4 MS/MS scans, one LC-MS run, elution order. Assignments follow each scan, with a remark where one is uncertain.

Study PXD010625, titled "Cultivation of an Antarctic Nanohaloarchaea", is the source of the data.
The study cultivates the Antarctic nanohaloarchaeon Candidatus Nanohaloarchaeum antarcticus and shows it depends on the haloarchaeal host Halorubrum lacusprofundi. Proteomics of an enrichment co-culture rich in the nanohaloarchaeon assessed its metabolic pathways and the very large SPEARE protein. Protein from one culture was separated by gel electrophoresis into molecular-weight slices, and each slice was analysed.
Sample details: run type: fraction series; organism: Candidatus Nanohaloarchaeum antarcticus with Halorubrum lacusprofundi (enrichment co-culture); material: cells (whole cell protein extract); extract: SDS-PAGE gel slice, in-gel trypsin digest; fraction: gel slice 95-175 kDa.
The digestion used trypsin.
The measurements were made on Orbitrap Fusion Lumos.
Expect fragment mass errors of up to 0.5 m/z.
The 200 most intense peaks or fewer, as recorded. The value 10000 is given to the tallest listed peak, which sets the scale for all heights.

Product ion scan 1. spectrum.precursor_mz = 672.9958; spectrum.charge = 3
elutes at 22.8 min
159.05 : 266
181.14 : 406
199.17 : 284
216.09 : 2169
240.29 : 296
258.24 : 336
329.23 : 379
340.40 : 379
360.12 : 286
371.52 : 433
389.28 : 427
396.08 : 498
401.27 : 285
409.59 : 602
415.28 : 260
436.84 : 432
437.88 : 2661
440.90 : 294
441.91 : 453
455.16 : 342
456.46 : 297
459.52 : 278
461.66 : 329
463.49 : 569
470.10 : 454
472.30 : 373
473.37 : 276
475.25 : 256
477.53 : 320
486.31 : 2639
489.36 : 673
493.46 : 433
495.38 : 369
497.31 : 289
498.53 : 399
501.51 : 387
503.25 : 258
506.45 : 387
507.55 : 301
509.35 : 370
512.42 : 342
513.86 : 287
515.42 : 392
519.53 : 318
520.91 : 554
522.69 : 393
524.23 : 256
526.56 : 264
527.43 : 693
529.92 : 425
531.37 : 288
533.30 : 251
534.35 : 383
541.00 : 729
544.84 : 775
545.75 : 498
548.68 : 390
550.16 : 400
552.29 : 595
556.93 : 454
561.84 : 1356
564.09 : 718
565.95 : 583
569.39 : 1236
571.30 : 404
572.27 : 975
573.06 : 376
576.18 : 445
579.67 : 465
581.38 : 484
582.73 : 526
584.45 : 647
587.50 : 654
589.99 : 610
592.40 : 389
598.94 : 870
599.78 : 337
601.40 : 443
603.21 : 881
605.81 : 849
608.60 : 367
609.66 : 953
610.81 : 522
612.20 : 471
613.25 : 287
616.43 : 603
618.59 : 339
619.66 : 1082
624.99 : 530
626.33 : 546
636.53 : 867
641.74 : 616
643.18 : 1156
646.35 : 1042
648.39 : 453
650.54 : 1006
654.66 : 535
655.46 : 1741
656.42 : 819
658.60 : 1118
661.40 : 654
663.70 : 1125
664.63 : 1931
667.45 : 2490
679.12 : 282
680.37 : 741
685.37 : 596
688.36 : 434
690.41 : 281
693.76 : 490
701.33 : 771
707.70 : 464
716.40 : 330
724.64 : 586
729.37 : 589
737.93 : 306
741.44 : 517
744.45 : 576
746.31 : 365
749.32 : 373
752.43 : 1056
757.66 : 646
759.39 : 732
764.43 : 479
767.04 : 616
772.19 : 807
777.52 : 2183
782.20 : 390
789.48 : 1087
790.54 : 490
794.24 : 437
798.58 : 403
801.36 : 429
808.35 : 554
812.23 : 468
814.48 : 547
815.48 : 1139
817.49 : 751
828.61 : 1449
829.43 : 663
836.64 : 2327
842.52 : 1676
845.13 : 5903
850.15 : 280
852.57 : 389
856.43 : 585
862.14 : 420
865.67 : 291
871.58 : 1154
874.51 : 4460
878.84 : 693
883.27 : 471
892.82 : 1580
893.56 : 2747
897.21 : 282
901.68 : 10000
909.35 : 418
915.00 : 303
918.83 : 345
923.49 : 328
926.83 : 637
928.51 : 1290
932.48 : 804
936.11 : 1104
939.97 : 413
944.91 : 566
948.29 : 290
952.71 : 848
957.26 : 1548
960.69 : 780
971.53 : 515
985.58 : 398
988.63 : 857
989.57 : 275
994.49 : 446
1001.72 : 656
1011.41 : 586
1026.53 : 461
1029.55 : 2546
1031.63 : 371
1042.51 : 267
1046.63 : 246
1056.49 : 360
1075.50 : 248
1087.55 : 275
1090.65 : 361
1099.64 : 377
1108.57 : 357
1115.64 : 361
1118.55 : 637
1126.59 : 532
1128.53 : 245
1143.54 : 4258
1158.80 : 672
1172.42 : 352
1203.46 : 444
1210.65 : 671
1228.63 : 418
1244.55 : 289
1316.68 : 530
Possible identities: {"SQLGDRDGAENPPH[Carbamidomethyl]PIEK": "more likely than not"}
Matched peaks: 901.68 y16++, 845.13 y15++, 874.51 y7+, 1143.54 b11+, 437.88 y7++, 486.31 y4+, 1029.55 b10+, 777.52 y6+, 216.09 b2+, 871.58 b16++, 936.11 b17++, 572.27 b11++, 988.63 y8+, 680.37 y5+, 989.57 y8+ 13C

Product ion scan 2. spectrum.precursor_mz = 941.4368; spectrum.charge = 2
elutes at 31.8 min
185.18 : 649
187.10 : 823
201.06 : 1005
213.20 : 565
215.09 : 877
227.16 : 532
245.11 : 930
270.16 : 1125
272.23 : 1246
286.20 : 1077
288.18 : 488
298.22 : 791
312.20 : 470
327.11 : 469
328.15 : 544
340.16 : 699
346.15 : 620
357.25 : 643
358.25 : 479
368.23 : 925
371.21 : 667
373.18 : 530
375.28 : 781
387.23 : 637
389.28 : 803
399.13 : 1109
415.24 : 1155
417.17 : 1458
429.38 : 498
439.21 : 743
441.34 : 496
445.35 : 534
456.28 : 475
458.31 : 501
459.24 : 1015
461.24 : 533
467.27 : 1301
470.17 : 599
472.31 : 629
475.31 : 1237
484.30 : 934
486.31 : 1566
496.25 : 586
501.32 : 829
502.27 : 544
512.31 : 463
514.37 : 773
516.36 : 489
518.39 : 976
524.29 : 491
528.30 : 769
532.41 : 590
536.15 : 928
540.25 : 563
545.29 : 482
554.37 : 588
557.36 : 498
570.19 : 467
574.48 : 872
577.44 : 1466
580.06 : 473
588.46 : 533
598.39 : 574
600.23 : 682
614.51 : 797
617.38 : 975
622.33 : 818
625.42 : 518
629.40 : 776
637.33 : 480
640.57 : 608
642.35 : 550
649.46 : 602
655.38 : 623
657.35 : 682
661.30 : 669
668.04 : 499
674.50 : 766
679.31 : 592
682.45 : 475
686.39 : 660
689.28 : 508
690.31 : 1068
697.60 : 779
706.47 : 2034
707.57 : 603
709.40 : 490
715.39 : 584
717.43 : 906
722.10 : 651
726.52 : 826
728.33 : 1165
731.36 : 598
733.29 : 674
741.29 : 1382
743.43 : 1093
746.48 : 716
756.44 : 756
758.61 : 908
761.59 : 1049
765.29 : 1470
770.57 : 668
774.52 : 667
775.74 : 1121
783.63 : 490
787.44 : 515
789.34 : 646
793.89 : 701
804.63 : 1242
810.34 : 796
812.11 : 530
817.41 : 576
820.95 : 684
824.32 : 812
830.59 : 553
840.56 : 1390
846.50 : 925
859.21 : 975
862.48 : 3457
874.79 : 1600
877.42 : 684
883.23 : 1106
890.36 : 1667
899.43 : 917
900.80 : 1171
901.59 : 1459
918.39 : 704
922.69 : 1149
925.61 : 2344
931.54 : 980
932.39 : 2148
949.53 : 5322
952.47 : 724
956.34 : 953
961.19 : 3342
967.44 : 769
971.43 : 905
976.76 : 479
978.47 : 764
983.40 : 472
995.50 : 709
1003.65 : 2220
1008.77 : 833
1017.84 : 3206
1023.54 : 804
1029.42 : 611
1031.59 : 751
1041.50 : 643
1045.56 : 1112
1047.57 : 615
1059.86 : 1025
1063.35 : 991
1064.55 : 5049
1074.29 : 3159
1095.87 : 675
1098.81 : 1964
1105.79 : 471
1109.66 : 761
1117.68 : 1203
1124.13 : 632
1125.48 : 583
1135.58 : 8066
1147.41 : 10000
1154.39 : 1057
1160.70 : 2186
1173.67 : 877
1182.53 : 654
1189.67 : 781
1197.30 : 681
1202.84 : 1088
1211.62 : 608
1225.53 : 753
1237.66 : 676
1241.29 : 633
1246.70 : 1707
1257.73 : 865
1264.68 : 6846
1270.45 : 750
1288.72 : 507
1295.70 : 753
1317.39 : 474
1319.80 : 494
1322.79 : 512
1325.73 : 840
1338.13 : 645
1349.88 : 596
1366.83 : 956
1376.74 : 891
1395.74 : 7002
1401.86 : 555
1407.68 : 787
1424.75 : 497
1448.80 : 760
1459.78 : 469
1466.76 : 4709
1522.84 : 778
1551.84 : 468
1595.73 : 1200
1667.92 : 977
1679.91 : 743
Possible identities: {"DVAEAMEADSGVETTSLR with an M+1 precursor": "almost certain"}
Bond coverage: 13 of 17 | Order taken from the database: D1-V2, G11-V12, L17-R18
Matched peaks: 1135.58 y11+, 1395.74 y13+, 1264.68 y12+, 949.53 y9+, 1064.55 y10+, 1466.76 y14+, 862.48 y8+, 706.47 y6+, 1246.70 y12-H2O+, 486.31 b5+, 577.44 y5+, 475.31 y9++, 1595.73 y15+, 728.33 b7-H2O+, 415.24 b4+, 286.20 b3+, 931.54 y9-H2O+, 617.38 b6+, 215.09 b2+, 187.10 a2+, 375.28 y3+, 1448.80 y14-H2O+, 746.48 b7+, 357.25 y3-H2O+, 387.23 a4+, 1047.57 y10-NH3+, 707.57 y6+ 13C, 817.41 b8+, 288.18 y2+

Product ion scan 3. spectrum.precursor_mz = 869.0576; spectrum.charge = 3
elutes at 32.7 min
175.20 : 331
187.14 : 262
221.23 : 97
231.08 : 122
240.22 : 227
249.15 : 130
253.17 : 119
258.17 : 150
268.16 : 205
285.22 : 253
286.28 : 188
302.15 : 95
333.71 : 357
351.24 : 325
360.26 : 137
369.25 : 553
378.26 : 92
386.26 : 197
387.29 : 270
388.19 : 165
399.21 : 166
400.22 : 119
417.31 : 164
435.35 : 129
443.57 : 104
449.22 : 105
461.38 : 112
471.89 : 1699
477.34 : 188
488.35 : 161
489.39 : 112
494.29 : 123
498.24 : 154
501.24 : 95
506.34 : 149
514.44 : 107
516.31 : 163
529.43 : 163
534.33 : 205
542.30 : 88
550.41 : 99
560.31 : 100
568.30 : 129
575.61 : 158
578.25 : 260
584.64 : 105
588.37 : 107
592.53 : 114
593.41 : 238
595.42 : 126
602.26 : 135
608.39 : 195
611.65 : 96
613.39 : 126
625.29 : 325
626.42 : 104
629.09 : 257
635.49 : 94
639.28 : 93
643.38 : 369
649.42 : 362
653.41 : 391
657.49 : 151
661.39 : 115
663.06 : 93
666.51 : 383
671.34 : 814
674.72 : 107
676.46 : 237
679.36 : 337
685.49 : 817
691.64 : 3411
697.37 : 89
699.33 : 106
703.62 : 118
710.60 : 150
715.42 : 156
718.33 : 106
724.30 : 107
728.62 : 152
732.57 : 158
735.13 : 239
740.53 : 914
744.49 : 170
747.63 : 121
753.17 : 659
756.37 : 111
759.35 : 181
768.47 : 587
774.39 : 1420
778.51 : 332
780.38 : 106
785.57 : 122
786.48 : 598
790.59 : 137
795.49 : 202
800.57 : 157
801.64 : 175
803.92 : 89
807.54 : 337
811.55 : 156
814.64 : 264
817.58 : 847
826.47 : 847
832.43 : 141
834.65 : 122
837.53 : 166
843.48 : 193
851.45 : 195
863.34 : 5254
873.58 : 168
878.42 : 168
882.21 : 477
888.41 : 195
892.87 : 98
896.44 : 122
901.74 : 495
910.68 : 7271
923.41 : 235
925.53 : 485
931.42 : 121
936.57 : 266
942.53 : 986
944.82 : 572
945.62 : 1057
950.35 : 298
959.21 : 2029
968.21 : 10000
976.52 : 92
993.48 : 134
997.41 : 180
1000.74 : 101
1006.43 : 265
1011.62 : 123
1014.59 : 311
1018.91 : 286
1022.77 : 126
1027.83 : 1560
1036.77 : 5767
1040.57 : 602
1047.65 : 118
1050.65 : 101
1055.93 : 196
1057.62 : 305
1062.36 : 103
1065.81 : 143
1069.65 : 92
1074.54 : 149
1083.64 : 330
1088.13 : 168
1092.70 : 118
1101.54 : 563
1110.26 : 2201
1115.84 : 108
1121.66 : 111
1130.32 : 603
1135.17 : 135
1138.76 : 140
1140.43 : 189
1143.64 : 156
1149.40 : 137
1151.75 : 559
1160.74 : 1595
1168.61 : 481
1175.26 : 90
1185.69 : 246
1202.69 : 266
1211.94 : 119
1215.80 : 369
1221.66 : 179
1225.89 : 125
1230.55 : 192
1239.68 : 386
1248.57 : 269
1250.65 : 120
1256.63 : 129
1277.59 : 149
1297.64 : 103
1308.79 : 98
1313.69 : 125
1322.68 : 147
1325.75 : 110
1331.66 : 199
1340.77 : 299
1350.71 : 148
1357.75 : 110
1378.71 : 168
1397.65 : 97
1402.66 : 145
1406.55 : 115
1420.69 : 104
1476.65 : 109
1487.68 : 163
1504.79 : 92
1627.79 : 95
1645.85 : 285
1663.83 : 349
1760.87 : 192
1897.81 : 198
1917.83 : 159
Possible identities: {"EGVTFHN[Deamidated]GEEFTAQDFEATYRR": "almost certain"}
Bond coverage: 17 of 21 | Order taken from the database: E1-G2, A18-R21
Matched peaks: 968.21 y16++, 910.68 y15++, 1036.77 y17++, 863.34 precursor-H2O+++, 691.64 y17+++, 1110.26 y18++, 959.21 y16-H2O++, 471.89 y7++, 1160.74 y19++, 1027.83 y17-H2O++ or y17-NH3++, 774.39 y19+++, 942.53 y7+, 740.53 y18+++, 817.58 y13++, 826.47 b8-NH3+ or y21+++, 685.49 y17-H2O+++, 671.34 b6+, 753.17 y12++, 1040.57 y8-NH3+, 786.48 b7+, 1101.54 b10+, 1151.75 y19-H2O++, 369.25 b4-H2O+, 925.53 y7-NH3+, 1168.61 y9-NH3+, 882.21 y14++, 653.41 b6-H2O+, 1239.68 y10-NH3+, 643.38 a6+, 649.42 y5-NH3+, 333.71 y5++, 1663.83 b15+, 679.36 y11++, 778.51 y6-NH3+, 175.20 y1+, 1083.64 b10-H2O+, 1057.62 y8+, 387.29 b4+, 1248.57 b11+, 187.14 b2+, 629.09 y10++, 1185.69 y9+, 593.41 y9++, 268.16 b3-H2O+, 534.33 b5+, 795.49 y6+

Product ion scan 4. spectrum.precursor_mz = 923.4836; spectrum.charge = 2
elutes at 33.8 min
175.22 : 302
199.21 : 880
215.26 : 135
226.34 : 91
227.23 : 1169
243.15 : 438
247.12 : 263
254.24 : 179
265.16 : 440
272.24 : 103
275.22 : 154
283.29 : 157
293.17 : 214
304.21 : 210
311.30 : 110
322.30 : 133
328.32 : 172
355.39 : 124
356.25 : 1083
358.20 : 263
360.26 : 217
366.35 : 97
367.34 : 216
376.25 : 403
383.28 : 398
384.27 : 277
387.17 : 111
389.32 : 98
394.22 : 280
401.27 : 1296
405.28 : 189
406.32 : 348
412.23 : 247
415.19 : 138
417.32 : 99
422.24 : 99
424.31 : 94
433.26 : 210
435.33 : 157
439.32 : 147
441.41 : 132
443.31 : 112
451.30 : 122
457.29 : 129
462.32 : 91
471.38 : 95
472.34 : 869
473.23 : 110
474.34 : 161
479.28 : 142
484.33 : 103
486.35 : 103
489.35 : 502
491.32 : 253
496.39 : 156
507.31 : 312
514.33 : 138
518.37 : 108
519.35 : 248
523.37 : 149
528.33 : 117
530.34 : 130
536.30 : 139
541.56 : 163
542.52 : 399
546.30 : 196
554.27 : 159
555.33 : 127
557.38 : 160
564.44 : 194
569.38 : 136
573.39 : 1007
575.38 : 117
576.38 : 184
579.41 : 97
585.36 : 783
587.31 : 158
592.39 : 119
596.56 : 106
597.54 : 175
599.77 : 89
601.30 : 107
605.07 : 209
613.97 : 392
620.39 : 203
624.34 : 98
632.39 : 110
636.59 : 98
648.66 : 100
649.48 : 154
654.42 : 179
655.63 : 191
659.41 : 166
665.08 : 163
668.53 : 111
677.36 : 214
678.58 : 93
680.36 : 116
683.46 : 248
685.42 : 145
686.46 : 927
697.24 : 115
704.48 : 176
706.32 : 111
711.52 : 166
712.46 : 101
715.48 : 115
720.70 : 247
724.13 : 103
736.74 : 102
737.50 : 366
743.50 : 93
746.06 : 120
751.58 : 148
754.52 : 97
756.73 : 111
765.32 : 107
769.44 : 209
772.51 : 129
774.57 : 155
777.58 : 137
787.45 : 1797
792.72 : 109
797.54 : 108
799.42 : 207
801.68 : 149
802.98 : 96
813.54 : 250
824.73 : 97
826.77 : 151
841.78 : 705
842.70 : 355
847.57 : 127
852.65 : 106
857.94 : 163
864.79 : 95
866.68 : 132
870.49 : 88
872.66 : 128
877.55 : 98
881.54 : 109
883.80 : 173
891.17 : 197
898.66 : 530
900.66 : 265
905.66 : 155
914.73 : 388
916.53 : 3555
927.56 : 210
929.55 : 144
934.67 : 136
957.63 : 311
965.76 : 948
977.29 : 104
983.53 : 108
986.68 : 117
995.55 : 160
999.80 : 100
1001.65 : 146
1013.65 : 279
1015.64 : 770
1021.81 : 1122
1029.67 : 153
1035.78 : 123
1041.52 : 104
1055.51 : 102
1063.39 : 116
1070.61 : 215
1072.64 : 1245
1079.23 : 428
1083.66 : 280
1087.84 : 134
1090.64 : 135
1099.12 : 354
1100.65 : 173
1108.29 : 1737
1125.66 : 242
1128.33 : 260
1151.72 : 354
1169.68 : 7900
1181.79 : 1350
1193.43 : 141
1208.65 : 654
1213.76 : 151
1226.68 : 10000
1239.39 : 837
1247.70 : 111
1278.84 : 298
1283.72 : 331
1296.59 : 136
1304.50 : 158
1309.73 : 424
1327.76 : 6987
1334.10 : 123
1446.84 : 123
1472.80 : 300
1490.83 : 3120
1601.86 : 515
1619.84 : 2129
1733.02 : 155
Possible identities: no peptide assigned